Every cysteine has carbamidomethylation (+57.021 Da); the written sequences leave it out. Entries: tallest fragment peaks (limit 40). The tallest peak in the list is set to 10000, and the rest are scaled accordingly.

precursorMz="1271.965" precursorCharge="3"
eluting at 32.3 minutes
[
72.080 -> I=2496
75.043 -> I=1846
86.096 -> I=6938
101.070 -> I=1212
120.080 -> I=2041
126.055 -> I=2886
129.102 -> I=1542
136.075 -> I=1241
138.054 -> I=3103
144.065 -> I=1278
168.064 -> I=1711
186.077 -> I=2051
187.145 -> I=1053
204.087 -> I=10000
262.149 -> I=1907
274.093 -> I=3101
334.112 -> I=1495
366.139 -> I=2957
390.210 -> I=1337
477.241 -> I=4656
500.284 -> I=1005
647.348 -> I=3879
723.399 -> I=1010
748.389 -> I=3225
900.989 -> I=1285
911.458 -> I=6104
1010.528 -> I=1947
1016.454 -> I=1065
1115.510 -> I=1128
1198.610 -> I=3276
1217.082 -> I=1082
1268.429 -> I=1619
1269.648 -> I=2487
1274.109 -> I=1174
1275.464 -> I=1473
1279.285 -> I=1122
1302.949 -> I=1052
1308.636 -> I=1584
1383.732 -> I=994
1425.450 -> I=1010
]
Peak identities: 72.080 [immonium V]; 86.096 [immonium L/I]; 101.070 [immonium Q]; 136.075 [immonium Y]; 262.149 [y2+]; 390.210 [y3+]; 477.241 [y4+]; 647.348 [y6+]; 748.389 [y7+]; 911.458 [y8+]; 1010.528 [y9+]; 1115.510 [b10+]; 1198.610 [y11+]; 1269.648 [y12+]; 1308.636 [b26++]
Peptide call: VTVEDEDDLVAEADHLAGPAAAELLASTVYTGISQSR - 90%
Modified residues: none | Theoretical neutral mass: 3812.8592 Da | Cleavages seen: 10 of 36 | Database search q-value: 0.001

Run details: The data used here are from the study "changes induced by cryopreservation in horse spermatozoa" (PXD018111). The biological material was derived from Equus caballus. Proteins were proteolysed with trypsin. The peptide ions were fragmented by CID.